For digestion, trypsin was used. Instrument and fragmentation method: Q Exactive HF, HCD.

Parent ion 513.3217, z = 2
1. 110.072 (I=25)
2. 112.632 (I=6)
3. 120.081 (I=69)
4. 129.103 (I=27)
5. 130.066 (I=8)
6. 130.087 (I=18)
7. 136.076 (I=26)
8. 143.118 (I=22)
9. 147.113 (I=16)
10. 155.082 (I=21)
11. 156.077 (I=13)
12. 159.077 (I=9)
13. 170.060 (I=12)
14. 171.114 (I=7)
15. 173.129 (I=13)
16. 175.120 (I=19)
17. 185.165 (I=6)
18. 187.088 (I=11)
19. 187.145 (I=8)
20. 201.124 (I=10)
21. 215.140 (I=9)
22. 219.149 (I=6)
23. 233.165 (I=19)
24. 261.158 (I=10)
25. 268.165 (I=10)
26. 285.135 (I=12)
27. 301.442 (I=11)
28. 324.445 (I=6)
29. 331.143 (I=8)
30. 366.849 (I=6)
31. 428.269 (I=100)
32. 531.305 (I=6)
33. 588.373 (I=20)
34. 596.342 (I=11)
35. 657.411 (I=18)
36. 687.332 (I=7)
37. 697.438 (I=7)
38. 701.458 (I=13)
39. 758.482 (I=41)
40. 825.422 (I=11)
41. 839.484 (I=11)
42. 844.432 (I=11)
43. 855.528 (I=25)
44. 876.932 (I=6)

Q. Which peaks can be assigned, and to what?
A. {"y1": 147.113, "y6": 588.373, "y7": 701.458, "y8": 758.482, "y9": 855.528, "y9^2": 428.269, "b2": 171.114, "b3": 268.165, "b7": 596.342, "y1-H2O": 129.103, "y1-NH3": 130.087, "a2": 143.118}

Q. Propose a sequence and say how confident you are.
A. GIPGLASGIIK (confidence 0.99)